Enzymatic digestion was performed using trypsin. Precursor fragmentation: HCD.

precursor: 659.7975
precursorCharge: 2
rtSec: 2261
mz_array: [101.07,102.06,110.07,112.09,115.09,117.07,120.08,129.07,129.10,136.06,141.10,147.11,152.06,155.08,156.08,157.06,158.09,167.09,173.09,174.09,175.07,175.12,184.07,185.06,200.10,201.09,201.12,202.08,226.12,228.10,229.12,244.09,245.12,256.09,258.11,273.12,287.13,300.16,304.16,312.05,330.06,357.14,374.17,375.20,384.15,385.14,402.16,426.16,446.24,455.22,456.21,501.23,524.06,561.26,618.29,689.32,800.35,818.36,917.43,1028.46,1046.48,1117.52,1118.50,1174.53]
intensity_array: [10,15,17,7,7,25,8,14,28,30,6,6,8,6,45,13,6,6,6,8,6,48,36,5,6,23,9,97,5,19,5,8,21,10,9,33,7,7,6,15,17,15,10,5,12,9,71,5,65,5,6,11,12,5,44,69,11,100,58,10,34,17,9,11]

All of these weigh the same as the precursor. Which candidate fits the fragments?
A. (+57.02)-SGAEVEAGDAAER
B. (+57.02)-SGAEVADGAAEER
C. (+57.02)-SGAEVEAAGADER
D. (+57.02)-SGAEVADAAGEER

It's A: (+57.02)-SGAEVEAGDAAER. Matched b and y ions per candidate: 16 for A, 12 for B, 13 for C and 13 for D.

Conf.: 0.85
Labelled peaks:
int. GA-CO: 101.07
immonium E: 102.06
immonium R-NH3: 112.09
a1: 117.07
int. GA: 129.07
y1-NH3: 158.09
int. AE-CO: 173.09
a2: 174.09
y1: 175.12
b2-H2O: 184.07
int. AE: 201.09
int. EV-CO: 201.12
b2: 202.08
int. EV: 229.12
int. AGD: 244.09
a3: 245.12
int. GAE: 258.11
b3: 273.12
y2-NH3: 287.13
int. AEV: 300.16
y2: 304.16
a4: 374.17
y3: 375.20
b4-H2O: 384.15
b4: 402.16
y4: 446.24
b5: 501.23
y5: 561.26
y6: 618.29
y7: 689.32
y8-H2O: 800.35
y8: 818.36
y9: 917.43
y10: 1046.48
y11: 1117.52
y12: 1174.53